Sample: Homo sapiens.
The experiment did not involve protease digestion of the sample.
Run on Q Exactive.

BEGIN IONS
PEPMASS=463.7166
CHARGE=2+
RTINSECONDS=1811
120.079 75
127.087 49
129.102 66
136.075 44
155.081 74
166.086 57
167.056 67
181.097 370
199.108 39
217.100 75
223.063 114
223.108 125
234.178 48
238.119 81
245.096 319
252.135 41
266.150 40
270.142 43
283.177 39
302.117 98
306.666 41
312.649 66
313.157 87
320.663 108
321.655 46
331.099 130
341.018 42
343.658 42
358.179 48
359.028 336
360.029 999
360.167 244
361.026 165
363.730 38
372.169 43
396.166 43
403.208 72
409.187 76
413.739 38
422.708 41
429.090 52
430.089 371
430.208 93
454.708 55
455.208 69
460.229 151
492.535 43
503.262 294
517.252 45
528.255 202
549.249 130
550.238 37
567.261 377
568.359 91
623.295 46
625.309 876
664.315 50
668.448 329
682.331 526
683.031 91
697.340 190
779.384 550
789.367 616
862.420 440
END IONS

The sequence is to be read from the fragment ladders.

Converting the precursor at m/z 463.7166 (2+) to neutral mass gives 925.419 Da.

With water plus a proton (19.018) as the starting point, the y ladder from the C-terminus reads:
y1 166.086: +147.068 = F
y2 223.108: +57.022 = G
y3 360.167: +137.059 = H
y5 528.255: +168.088 = a gap (could be A + P, in either order)
y6 625.309: +97.054 = P
y7 682.331: +57.022 = G
y8 779.384: +97.053 = P
Mass difference, last y ion to MH+: 147.04 = M(+15.99)

b series, N-terminal end first, starting from the mass of a proton (1.007):
b2 245.096: +244.089 = a gap (could be D + E, or M(+15.99) + P, in either order)
b3 302.117: +57.021 = G
b? 567.261: +265.144 = a gap (could be H + K, in either order)
Step from the final b ion to the whole peptide (MH+ - H2O): 341.15 = unidentified residues

Putting the steps together: M[Oxidation]PGP[168.088]HGF. This is not a full sequence.

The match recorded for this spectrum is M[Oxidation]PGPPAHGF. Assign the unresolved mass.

The gap of 168.088 is PA, calculated 168.090.
Peptide mass: 925.412 Da (calculated).

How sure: 0.99
Peak assignments: [(120.08, "imm F"), (166.09, "y1"), (181.10, "b2-CH4SO"), (217.10, "a2"), (223.11, "y2"), (238.12, "b3-CH4SO"), (245.10, "b2"), (252.14, "internal-PGP"), (266.15, "internal-PPA"), (302.12, "b3"), (313.16, "y6++"), (343.66, "b7-H2O++"), (360.17, "y3"), (372.17, "b8-H2O++"), (403.21, "internal-PPAH"), (454.71, "precursor-H2O++"), (460.23, "internal-PPAHG"), (503.26, "b6-CH4SO"), (528.26, "y5"), (549.25, "b6-H2O"), (567.26, "b6"), (625.31, "y6"), (682.33, "y7"), (697.34, "b8-CH4SO"), (779.38, "y8")]